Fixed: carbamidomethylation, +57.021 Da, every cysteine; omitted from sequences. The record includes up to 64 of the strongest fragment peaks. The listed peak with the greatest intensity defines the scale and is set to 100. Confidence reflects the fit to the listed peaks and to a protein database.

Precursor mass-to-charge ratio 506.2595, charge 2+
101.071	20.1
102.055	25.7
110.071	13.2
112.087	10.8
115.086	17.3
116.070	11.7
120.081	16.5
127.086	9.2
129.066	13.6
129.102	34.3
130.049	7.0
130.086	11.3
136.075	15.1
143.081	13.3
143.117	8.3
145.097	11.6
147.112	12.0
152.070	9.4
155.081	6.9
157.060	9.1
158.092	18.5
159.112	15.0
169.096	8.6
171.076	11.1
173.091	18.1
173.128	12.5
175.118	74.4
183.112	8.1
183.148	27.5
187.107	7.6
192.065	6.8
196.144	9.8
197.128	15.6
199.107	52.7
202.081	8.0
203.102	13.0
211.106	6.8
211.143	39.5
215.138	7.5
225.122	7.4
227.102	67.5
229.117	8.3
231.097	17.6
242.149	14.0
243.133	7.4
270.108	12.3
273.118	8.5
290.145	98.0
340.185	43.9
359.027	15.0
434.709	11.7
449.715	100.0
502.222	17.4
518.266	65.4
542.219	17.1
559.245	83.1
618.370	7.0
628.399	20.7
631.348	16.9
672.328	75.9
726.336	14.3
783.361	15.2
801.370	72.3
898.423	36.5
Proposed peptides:
- LPEIGPDDR	very high, 99%
Formula: C43H70N12O16
Calculated mass: 1010.5033 Da
Mass error: +1.2 ppm
Share of listed intensity explained: 63%
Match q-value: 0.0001
Taxon: Brugia malayi
Neutral mass: 1010.504 Da
Order taken from the database: P6-D7
Annotated peaks:
449.715 → y8^2
290.145 → y2
559.245 → y5
672.328 → y6
175.118 → y1
801.370 → y7
227.102 → int(PE)
199.107 → int(PE-CO)
340.185 → b3
211.143 → b2
898.423 → y8
183.148 → a2
102.055 → Imm-E
158.092 → y1-NH3
502.222 → y4
542.219 → y5-NH3
783.361 → y7-H2O
270.108 → int(GPD)
112.087 → Imm-R-NH3
127.086 → int(GP-CO)
273.118 → y2-NH3
215.138 → int(EI-CO)
225.122 → int(EI-H2O)
243.133 → int(EI)
155.081 → int(GP)

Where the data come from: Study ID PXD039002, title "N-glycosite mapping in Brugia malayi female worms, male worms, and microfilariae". The biological material was derived from Brugia malayi. Sample details: material: whole worms; time: adult male; treatment: PNGase F deglycosylation in 18O water; extract: total tryptic peptides (no enrichment). The protease used was trypsin. Instrument for these spectra: Q Exactive.